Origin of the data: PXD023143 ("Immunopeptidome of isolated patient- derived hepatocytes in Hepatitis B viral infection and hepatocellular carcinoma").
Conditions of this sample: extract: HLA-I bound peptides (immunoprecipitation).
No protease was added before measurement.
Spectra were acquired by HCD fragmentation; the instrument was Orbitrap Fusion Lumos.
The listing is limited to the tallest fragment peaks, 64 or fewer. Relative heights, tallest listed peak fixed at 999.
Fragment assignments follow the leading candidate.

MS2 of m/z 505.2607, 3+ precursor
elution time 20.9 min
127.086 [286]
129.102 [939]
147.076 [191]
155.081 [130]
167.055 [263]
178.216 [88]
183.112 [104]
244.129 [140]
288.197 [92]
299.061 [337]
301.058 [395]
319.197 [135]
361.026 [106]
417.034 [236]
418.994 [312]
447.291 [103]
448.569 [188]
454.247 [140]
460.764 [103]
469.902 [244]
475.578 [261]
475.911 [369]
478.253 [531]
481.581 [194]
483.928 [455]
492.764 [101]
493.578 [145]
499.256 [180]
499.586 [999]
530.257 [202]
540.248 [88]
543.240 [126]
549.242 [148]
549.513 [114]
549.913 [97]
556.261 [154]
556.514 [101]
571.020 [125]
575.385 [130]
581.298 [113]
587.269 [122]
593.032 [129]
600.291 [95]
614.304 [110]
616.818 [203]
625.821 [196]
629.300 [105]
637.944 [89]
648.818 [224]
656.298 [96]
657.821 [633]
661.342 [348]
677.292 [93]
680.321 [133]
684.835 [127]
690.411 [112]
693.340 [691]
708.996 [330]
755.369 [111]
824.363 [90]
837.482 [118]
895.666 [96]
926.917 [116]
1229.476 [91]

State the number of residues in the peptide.
The peptide is 13 residues long.

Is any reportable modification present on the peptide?
Yes, the peptide is modified: oxidation on M6.

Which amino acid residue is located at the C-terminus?
A, that is, alanine.

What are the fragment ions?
{"319.197": "y3 +TKA", "447.291": "y4 +K", "575.385": "y5 +K", "288.197": "y5²⁺", "690.411": "y6 +D", "837.482": "y7 +F", "492.764": "y8²⁺ +M[+15.9949]", "614.304": "y10²⁺ +QD", "657.821": "y11²⁺ +S", "693.340": "y12²⁺ +A", "530.257": "b5", "677.292": "b6 +M[+15.9949]", "824.363": "b7 +F", "648.818": "b11²⁺", "460.764": "y8-CH4SO²⁺", "625.821": "y11-CH4SO²⁺", "661.342": "y12-CH4SO²⁺", "684.835": "y12-NH3²⁺", "183.112": "b2-NH3", "483.928": "p-CH4SO³⁺", "499.256": "p-H2O³⁺", "499.586": "p-NH3³⁺"}

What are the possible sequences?
KASQDM[+15.9949]FDKKTKA, probability 99%

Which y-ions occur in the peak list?
y3, y4, y5, y6, y7, y8, y10, y11 and y12.

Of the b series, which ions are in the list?
b5, b6, b7 and b11.